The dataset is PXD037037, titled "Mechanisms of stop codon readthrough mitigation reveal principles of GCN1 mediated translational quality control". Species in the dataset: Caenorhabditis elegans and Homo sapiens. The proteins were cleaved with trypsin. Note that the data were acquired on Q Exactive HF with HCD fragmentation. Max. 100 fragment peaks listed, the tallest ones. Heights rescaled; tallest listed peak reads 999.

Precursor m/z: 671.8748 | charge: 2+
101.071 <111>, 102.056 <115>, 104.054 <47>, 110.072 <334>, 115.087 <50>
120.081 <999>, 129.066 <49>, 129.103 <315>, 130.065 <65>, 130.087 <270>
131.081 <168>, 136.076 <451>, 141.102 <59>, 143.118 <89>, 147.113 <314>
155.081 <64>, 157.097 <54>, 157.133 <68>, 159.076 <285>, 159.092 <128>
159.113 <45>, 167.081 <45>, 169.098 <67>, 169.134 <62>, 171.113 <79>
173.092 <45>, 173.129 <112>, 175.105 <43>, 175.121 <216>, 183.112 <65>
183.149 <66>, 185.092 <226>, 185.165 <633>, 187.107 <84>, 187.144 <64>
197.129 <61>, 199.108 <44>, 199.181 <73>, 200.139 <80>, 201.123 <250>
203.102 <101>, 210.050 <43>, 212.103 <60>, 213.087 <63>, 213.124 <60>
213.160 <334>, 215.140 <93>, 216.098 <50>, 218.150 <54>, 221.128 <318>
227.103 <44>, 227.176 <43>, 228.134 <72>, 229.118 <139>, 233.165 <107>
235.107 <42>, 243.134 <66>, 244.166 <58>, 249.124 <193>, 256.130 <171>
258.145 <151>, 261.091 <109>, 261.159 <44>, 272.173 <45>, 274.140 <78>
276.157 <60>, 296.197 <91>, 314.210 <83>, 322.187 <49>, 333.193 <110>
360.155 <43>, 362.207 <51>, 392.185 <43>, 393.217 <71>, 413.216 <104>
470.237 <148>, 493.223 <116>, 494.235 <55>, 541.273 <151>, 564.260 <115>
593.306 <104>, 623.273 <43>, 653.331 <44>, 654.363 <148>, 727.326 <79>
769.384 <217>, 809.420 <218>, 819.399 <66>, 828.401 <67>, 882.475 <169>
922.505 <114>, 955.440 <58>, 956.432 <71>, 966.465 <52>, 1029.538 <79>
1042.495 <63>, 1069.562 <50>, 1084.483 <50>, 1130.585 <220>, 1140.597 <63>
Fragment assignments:
102.056 E immonium
110.072 H immonium
120.081 F immonium
129.103 y1-H2O+
130.087 y1-NH3+
147.113 y1+
185.165 a2+
213.160 b2+
258.145 y2-H2O+
276.157 y2+
296.197 b3-H2O+
314.210 b3+
362.207 int(TFI)
413.216 y3+
470.237 y4+
541.273 y5+
654.363 y6+
769.384 y7+
882.475 y8+
1029.538 y9+
1130.585 y10+
Sequence: LVTFIDLAGHEK (0.65) or VITFIDLAGHEK (0.35)
The fragments do not clearly separate these candidates.